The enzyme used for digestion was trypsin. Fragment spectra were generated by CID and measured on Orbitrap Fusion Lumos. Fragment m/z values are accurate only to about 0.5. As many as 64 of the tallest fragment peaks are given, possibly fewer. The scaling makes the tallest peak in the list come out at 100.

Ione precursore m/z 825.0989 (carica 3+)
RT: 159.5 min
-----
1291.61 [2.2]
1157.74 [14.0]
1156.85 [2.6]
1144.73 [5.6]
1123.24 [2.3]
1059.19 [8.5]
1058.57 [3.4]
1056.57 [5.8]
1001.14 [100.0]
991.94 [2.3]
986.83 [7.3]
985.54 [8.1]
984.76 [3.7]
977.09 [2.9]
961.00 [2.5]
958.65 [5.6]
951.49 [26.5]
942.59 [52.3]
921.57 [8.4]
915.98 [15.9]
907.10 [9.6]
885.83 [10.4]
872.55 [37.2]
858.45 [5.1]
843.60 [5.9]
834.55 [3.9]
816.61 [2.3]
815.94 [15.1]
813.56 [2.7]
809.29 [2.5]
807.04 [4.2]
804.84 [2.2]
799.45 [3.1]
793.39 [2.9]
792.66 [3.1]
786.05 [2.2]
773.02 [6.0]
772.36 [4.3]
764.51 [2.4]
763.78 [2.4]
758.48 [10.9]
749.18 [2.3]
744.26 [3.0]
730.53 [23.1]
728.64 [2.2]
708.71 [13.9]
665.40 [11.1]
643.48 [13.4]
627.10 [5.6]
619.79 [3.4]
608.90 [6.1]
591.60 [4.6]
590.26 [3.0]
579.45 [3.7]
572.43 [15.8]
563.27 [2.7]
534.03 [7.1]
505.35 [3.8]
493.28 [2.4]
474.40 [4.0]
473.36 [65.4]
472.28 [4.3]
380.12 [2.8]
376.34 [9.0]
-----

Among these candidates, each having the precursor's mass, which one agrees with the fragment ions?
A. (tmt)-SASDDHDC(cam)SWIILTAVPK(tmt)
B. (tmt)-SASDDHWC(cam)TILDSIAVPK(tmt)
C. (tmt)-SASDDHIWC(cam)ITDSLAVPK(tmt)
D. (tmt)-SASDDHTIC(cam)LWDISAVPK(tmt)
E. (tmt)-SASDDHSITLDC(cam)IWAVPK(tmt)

Answer: D, (tmt)-SASDDHTIC(cam)LWDISAVPK(tmt).

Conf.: 0.99
Identified fragments: 376.34 -> y1, 472.28 -> b7²⁺, 473.36 -> y2, 474.40 -> y2 13C, 572.43 -> y3, 590.26 -> b4, 608.90 -> b9²⁺, 643.48 -> y4, 665.40 -> b10²⁺, 730.53 -> y5, 758.48 -> b11²⁺, 815.94 -> b12²⁺, 843.60 -> y6, 872.55 -> b13²⁺, 907.10 -> b14-H2O²⁺, 915.98 -> b14²⁺, 942.59 -> y14²⁺, 951.49 -> b15²⁺, 958.65 -> y7, 1001.14 -> b16²⁺, 1056.57 -> b8, 1144.73 -> y8